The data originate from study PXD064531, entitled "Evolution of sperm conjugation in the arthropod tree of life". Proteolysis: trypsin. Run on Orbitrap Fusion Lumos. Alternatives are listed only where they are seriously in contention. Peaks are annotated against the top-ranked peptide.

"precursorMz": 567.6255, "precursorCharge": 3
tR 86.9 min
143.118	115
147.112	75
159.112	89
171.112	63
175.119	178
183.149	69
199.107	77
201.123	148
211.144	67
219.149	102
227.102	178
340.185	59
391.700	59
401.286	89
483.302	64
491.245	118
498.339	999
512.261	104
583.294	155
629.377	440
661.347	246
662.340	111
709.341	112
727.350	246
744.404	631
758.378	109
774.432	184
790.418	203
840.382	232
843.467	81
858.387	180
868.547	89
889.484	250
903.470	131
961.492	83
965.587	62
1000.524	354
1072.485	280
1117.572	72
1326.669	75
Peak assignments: 175.119 = y1 | 183.149 = internal PL-CO | 211.144 = internal PL | 401.286 = y3 | 498.339 = y4 | 512.261 = b5 | 583.294 = b6 | 629.377 = y5 | 709.341 = b8-H2O | 727.350 = b8 | 744.404 = y6 | 840.382 = b9-H2O | 843.467 = y7 | 858.387 = b9 | 1072.485 = b11 | 1326.669 = y12
Candidates, best first:
  GAFVHAGSMVDMPLLR: 0.99
Molecular formula: C75H121N21O20S2
Calculated mass: 1699.8538 Da
Precursor error: +0.5 ppm
Protein: Citramalyl-CoA lyase, mitochondrial (g.20160, A0A1B6FG75)
Order taken from the database: G1-V4, G7-S8
Another precursor seems to contribute: VAEGMTLPELGLTQDK/3 at m/z 567.96, with 147.112 = y1 | 171.112 = b2 | 491.245 = y4 | 661.347 = y6 | 774.432 = y7 | 903.470 = y8 | 1000.524 = y9